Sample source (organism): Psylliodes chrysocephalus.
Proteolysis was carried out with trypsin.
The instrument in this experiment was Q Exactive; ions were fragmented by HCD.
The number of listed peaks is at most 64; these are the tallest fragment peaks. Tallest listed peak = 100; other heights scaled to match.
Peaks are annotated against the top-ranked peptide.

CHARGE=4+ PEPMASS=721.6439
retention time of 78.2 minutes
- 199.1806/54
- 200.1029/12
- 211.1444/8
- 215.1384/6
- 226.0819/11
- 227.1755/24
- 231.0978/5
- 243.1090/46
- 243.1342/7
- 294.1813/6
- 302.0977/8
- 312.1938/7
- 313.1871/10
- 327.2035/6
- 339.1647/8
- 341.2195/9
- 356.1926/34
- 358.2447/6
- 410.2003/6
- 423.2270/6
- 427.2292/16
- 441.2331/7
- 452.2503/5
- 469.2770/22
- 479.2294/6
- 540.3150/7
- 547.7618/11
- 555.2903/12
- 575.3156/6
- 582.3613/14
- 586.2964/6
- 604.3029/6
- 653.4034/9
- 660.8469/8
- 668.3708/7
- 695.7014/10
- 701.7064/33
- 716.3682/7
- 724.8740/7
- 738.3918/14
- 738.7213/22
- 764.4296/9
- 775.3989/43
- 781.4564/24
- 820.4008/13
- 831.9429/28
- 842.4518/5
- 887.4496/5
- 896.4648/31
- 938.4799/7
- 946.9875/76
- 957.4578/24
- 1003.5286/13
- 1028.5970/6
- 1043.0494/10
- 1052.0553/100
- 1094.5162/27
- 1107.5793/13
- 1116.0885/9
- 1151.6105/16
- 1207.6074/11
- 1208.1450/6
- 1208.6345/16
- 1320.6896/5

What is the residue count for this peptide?
It contains 25 residues.

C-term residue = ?
Arginine, R.

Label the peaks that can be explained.
1052.0553: y18++
946.9875: y16++
199.1806: a2
243.1090: internal-NQ
775.3989: y13++
356.1926: internal-INQ
701.7064: y18+++
896.4648: y15++
831.9429: y14++
1094.5162: y9
227.1755: b2
781.4564: b7
957.4578: y8
469.2770: b4
427.2292: internal-NQLA
1151.6105: y20++
582.3613: b5
1003.5286: y17++
1107.5793: y19-NH3++
820.4008: y7
200.1029: internal-AQ
547.7618: y9++
1207.6074: y10
313.1871: internal-QLA
1043.0494: y18-H2O++
653.4034: b6
341.2195: b3
1116.0885: y19++
764.4296: b7-NH3
211.1444: internal-PL
660.8469: y11++
716.3682: y12-NH3++
441.2331: internal-PLTE
243.1342: internal-EI
724.8740: y12++
938.4799: y16-NH3++
312.1938: internal-PLT
294.1813: internal-PLT-H2O
215.1384: internal-LT
604.3029: y10++
1208.1450: y21++
575.3156: y5
479.2294: y8++
1320.6896: y11
231.0978: internal-TE
887.4496: y15-H2O++
452.2503: b4-NH3

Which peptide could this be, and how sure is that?
IINQLAQPLTEITQLIHHNMSALER
How sure: 99%
Other contenders: n/a

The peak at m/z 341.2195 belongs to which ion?
m/z 341.2195 is identified as b3, representing the first 3 residues (IIN), charge 1+.

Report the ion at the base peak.
The annotation at m/z 1052.0553 is y18++, which stands for the last 18 residues (PLTEITQLIHHNMSALER), charge 2+.

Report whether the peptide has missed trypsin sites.
No missed cleavages.